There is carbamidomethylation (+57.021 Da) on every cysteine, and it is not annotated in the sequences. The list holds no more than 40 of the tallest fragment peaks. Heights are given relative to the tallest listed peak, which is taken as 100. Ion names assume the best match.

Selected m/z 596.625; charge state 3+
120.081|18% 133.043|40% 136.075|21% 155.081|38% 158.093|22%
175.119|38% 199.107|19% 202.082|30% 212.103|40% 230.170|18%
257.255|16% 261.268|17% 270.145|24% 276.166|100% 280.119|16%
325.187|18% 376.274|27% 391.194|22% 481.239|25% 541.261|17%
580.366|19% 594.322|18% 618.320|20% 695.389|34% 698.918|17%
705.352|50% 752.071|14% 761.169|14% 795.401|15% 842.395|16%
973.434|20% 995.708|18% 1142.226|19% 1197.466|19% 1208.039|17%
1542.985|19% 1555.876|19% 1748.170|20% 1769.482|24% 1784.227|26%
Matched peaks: 175.119 (y1 +R), 276.166 (y2 +T), 391.194 (y3 +D), 618.320 (y5 +NI), 705.352 (y6 +S), 199.107 (b2 +TP), 270.145 (b3 +A), 481.239 (b5 +PN), 594.322 (b6 +L), 158.093 (y1-NH3), 325.187 (internal PNL), 541.261 (internal PNLTD), 133.043 (Imm-C(cam))
Assignment: TPAPNLTDCISNIDTR
Conf.: 99%
Mods: only the fixed ones; Elemental formula: C73H122N22O28S; Explained intensity: 42%; Cleavages seen: 9 of 15; Protein's organism: Mytilus galloprovincialis; Order not shown by the fragments: T1-P2, P4-N5, T7-I10, N12-I13

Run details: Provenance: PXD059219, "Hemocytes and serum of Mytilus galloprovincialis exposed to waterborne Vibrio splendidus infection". Origin (species): Mytilus galloprovincialis. Conditions of this sample: run type: fraction series; material: hemocytes; tmt mix: 5 control and 5 Vibrio splendidus infected pools; fraction: high pH fraction 2. The protease here was trypsin. The instrument was LTQ Orbitrap Elite.